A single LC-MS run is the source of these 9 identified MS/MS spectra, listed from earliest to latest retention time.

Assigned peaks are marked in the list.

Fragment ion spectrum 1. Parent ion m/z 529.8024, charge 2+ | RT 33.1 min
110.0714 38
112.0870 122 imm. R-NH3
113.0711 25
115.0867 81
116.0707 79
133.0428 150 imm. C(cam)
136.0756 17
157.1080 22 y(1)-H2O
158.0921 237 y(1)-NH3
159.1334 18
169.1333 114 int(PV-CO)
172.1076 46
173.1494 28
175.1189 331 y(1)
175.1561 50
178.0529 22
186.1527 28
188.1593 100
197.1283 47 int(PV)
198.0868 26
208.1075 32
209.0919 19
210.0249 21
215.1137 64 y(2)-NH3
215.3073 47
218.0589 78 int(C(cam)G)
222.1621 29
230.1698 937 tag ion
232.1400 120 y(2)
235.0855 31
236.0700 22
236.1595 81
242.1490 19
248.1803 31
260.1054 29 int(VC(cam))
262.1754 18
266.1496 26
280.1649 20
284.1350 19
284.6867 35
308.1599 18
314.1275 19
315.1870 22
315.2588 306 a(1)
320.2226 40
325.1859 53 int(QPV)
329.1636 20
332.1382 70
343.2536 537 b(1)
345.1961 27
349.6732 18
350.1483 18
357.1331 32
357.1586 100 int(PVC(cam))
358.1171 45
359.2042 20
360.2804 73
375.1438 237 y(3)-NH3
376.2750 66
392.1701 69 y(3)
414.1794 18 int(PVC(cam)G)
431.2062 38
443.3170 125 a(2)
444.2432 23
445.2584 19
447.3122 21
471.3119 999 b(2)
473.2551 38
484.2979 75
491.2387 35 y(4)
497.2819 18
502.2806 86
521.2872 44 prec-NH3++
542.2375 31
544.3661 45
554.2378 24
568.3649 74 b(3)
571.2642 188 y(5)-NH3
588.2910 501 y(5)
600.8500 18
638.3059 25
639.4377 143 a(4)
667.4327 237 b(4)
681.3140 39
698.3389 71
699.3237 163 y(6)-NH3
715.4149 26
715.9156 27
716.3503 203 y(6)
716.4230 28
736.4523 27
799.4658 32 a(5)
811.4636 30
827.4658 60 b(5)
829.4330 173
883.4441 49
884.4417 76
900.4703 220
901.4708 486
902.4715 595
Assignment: (tmt)-LQPVC(cam)GR
Estimated confidence: very high
Matched intensity: 63%
Cleavages seen: 6 of 6
Measured neutral mass: 1057.590 Da
Residues whose order the peaks leave open: none

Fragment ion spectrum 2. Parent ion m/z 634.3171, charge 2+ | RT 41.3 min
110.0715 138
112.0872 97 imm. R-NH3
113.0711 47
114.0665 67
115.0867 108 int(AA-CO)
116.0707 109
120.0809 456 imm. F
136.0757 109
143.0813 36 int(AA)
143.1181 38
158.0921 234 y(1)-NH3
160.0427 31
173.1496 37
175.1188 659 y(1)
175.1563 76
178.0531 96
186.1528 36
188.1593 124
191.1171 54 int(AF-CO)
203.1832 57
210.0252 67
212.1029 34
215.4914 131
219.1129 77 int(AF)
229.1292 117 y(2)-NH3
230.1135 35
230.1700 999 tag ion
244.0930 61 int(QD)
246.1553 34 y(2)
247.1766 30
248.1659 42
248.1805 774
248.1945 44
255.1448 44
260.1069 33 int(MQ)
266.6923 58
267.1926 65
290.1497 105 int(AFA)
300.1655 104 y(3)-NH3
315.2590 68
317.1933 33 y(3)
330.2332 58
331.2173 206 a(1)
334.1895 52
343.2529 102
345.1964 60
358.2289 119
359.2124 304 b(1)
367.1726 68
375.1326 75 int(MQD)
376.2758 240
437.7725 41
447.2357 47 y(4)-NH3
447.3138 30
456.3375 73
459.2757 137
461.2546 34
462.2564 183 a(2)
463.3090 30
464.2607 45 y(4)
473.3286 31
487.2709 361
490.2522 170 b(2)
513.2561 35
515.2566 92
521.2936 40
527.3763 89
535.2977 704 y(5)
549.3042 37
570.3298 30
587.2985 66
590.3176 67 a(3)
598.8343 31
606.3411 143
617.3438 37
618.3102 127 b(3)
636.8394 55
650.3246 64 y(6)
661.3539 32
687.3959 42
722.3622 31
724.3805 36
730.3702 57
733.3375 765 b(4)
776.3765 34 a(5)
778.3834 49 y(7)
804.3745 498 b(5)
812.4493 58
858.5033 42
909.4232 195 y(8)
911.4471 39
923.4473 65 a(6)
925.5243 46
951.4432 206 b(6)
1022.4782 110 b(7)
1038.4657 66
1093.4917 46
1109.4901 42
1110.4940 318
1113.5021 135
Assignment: (tmt)-EMQDAFAAR
Estimated confidence: very high
Matched intensity: 57%
Cleavages seen: 8 of 8
Measured neutral mass: 1266.620 Da
Residues whose order the peaks leave open: none

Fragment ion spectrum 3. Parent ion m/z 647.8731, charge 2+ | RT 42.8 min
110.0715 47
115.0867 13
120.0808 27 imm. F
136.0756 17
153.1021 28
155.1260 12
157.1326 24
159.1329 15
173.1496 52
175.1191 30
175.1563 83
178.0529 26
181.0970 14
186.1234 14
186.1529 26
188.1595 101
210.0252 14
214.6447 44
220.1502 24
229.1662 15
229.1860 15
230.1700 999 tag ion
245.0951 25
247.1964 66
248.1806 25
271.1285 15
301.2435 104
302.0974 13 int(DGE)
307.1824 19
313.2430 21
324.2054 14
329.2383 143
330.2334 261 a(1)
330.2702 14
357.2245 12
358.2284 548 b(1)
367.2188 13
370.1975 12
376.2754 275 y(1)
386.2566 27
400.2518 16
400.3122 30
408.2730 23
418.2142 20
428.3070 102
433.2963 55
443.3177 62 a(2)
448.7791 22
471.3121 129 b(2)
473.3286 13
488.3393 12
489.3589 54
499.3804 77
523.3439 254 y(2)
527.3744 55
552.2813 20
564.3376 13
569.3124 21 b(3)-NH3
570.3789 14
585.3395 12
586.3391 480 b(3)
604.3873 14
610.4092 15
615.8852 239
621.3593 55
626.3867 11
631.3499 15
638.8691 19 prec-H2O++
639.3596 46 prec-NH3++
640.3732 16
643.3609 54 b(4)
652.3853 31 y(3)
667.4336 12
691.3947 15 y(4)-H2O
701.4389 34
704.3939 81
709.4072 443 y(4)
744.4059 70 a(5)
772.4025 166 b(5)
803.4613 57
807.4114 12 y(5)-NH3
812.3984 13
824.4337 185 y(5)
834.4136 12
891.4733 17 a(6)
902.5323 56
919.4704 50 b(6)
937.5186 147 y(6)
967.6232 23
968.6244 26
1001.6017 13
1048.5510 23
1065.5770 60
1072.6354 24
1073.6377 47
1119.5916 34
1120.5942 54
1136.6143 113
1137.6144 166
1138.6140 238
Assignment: (tmt)-QIDGEFK(tmt)
Estimated confidence: very high
Matched intensity: 58%
Cleavages seen: 6 of 6
Measured neutral mass: 1293.732 Da
Residues whose order the peaks leave open: none

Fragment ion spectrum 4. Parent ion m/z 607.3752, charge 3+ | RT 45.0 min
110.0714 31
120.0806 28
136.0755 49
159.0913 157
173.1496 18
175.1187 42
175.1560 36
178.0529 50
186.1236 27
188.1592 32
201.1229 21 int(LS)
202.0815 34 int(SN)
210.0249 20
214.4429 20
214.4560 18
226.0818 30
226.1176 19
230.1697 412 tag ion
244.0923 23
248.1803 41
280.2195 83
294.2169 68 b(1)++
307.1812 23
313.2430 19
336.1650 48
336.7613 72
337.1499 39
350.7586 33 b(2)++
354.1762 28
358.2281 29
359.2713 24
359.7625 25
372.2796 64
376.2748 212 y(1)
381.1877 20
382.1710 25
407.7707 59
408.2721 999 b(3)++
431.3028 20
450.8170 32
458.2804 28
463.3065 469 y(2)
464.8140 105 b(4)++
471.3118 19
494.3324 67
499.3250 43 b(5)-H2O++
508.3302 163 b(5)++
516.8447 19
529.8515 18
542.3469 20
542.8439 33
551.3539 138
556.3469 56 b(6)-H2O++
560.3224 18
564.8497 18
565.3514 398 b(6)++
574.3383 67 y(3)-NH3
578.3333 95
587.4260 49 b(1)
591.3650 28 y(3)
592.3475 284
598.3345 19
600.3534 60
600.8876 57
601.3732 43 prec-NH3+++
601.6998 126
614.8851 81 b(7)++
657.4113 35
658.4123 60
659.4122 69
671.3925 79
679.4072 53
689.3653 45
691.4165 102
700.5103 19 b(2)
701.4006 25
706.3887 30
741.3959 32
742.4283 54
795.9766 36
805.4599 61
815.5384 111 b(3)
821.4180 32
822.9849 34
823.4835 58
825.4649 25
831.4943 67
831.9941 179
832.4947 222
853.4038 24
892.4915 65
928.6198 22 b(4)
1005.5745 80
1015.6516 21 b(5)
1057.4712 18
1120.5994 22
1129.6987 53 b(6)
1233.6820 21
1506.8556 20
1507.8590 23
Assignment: (tmt)-K(tmt)LDLSNVQSK(tmt) at M+1
Estimated confidence: high
Could also be: (tmt)-LK(tmt)IDSNPFAK(tmt) (very low)
The evidence is split between these peptides.
Matched intensity: 48%
Cleavages seen: 9 of 9
Measured neutral mass: 1819.104 Da (M+1 peak)
Residues whose order the peaks leave open: none

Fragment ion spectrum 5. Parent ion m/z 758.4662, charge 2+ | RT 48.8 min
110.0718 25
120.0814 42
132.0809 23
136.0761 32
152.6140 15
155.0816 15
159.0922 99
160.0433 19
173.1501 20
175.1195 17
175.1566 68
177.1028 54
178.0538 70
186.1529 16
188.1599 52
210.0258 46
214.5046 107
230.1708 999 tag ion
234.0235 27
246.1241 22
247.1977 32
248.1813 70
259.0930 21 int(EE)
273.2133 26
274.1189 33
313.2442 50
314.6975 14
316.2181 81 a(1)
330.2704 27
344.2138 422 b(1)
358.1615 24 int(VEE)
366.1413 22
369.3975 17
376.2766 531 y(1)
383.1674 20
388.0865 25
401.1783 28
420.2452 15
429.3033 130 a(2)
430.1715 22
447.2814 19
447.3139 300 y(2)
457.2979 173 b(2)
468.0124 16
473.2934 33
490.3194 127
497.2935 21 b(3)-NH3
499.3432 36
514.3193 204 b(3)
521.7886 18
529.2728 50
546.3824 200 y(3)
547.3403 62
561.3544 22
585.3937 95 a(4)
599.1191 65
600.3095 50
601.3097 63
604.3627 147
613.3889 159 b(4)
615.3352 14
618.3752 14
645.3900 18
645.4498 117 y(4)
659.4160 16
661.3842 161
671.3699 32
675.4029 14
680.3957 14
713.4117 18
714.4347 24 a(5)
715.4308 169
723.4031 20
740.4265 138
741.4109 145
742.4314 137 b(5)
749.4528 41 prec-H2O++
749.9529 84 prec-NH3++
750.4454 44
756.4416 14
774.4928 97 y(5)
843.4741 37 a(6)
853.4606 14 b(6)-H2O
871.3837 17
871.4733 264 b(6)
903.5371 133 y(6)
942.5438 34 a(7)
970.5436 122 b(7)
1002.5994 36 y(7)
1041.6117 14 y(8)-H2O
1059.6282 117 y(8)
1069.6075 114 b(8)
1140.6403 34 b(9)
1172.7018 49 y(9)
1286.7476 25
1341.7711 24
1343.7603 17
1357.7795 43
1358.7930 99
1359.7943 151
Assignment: (tmt)-NLGVEEVVAK(tmt)
Estimated confidence: high
Matched intensity: 61%
Cleavages seen: 9 of 9
Measured neutral mass: 1514.918 Da
Residues whose order the peaks leave open: none

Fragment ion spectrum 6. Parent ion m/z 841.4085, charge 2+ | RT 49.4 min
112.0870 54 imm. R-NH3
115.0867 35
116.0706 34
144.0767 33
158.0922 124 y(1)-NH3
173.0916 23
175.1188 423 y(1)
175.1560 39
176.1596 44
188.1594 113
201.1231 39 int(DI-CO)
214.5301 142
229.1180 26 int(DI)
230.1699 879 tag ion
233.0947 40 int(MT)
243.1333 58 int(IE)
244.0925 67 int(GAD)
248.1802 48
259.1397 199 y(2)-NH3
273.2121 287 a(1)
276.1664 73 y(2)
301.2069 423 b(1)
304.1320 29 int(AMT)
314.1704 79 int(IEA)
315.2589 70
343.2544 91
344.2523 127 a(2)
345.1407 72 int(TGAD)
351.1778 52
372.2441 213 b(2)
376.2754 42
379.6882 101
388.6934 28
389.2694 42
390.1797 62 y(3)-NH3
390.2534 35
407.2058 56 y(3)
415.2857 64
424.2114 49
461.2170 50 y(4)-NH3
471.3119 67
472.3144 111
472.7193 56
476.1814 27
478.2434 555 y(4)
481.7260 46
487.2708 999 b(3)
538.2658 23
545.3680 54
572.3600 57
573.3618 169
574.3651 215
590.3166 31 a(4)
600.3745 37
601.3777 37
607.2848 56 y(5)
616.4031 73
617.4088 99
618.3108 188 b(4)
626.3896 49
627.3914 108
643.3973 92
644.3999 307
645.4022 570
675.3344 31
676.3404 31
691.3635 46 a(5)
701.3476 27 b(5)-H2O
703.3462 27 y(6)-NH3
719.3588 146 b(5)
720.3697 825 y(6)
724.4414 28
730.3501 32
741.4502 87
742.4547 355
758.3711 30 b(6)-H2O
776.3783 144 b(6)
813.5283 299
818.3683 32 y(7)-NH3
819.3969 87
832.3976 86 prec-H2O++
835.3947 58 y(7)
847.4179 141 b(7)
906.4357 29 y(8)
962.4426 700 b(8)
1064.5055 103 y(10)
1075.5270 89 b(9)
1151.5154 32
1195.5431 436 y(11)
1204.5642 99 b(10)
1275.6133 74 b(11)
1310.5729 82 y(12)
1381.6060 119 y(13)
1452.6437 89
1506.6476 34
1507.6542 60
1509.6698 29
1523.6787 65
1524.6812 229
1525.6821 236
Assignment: (tmt)-AADMTGADIEAMTR
Estimated confidence: very high
Matched intensity: 63%
Cleavages seen: 13 of 13
Measured neutral mass: 1680.802 Da
Residues whose order the peaks leave open: none

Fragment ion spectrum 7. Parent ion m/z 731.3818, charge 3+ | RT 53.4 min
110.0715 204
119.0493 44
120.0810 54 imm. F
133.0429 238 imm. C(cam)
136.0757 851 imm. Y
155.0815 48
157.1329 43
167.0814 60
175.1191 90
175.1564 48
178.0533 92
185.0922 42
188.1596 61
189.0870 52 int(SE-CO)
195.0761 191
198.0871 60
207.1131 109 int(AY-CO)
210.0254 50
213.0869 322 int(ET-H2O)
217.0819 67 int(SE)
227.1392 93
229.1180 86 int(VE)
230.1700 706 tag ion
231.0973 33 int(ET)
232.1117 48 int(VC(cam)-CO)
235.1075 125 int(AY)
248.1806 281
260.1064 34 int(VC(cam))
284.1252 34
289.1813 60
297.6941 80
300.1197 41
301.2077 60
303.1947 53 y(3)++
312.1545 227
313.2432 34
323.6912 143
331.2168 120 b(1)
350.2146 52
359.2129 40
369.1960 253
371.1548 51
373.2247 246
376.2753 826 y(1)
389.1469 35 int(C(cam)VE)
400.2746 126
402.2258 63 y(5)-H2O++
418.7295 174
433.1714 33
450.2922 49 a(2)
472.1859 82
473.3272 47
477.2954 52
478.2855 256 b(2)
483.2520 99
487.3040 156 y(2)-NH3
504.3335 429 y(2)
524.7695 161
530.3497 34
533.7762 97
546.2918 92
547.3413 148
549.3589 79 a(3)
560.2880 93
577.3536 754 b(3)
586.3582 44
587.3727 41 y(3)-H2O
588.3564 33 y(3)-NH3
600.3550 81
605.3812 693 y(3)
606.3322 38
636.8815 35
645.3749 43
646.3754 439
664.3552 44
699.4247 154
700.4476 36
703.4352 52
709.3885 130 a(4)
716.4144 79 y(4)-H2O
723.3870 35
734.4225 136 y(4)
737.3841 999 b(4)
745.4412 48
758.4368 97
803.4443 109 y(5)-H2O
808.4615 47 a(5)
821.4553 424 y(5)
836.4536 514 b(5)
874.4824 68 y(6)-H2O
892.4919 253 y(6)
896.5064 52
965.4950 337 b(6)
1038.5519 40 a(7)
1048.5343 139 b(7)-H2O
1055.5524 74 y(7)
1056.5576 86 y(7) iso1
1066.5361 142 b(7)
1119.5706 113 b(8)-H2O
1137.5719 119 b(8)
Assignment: (tmt)-TFVC(cam)VETAYASETQK(tmt)
Estimated confidence: very high
Matched intensity: 66%
Cleavages seen: 14 of 14
Measured neutral mass: 2191.124 Da
Residues whose order the peaks leave open: none

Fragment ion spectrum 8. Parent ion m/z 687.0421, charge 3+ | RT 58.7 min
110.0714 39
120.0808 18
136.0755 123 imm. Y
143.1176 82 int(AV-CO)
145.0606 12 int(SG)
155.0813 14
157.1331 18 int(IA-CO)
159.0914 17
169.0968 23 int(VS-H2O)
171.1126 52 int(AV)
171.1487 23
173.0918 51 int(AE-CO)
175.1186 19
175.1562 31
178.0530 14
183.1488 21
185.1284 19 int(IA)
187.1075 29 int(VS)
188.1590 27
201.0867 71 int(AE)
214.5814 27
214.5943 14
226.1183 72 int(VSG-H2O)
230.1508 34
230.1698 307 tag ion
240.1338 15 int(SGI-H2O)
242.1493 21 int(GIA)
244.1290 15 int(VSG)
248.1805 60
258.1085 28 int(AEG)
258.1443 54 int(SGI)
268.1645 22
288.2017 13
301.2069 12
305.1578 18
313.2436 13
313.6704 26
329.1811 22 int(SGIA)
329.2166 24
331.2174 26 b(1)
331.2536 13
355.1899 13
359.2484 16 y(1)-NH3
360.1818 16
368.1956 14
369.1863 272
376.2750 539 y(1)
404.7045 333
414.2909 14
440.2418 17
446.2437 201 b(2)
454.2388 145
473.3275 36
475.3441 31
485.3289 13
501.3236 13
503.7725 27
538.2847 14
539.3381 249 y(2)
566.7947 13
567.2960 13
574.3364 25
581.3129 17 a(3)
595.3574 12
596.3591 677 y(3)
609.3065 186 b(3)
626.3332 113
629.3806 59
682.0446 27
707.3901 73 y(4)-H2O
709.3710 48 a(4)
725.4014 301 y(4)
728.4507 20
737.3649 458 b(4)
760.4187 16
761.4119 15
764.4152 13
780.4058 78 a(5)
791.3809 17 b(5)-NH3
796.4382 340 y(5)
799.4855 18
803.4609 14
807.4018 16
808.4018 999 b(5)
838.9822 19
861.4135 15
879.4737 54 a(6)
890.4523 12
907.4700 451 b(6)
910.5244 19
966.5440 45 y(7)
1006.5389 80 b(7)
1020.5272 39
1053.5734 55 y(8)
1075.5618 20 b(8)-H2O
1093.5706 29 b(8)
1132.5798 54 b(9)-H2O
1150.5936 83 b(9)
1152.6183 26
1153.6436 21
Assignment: (tmt)-TDYQAVVSGIAEGYK(tmt)
Estimated confidence: very high
Matched intensity: 76%
Cleavages seen: 14 of 14
Measured neutral mass: 2058.104 Da
Residues whose order the peaks leave open: none

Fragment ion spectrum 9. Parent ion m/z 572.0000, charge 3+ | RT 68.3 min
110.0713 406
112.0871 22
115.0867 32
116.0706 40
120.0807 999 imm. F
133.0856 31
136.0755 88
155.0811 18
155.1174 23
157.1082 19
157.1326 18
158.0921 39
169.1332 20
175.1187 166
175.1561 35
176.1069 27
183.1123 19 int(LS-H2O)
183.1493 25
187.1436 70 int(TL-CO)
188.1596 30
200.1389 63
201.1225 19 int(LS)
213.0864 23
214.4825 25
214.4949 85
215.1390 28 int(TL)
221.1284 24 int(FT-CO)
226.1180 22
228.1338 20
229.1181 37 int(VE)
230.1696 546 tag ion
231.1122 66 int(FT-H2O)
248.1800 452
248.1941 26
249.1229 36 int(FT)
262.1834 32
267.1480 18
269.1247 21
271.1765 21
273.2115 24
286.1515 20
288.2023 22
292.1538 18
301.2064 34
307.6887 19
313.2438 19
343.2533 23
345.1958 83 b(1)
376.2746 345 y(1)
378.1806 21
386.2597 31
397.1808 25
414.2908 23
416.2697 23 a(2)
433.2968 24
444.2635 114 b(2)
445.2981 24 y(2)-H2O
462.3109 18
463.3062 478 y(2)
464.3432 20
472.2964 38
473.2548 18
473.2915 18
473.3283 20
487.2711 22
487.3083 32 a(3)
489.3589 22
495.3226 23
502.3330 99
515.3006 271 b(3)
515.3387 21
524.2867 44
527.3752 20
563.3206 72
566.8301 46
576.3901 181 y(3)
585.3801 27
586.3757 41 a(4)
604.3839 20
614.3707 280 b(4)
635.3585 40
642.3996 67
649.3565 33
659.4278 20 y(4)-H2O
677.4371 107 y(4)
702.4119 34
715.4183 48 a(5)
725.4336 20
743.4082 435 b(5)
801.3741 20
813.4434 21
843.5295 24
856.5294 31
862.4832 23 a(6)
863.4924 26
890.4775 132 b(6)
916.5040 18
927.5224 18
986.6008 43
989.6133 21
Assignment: (tmt)-DVAVEFFTLSK(tmt)
Estimated confidence: very high
Matched intensity: 59%
Cleavages seen: 10 of 10
Measured neutral mass: 1712.978 Da
Residues whose order the peaks leave open: none

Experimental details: The proteins had been digested by trypsin.